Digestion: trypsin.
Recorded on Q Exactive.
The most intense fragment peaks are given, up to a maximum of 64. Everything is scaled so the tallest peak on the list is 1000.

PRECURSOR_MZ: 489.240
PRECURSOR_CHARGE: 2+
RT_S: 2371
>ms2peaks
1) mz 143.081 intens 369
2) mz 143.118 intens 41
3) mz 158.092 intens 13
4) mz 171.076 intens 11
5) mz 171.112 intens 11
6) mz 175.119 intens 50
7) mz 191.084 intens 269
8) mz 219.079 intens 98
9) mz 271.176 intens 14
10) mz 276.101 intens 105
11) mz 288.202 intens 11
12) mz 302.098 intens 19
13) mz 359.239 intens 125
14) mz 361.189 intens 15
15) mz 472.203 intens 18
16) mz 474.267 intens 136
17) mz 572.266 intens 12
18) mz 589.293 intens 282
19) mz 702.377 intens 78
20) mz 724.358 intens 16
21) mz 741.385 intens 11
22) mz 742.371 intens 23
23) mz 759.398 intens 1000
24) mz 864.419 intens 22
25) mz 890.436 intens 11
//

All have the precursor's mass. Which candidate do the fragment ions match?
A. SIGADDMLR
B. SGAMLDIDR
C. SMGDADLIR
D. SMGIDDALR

Option D. Matched b and y ions: 3 for A, 2 for B, 7 for C and 10 for D.

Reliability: very strong, 99%
Labelled peaks: 143.118 int. GI-CO, 158.092 y1-NH3+, 171.112 int. GI, 175.119 y1+, 191.084 a2+, 219.079 b2+, 271.176 y2-NH3+, 276.101 b3+, 288.202 y2+, 302.098 int. DDA, 359.239 y3+, 474.267 y4+, 572.266 y5-NH3+, 589.293 y5+, 702.377 y6+, 741.385 y7-H2O+, 742.371 y7-NH3+, 759.398 y7+, 890.436 y8+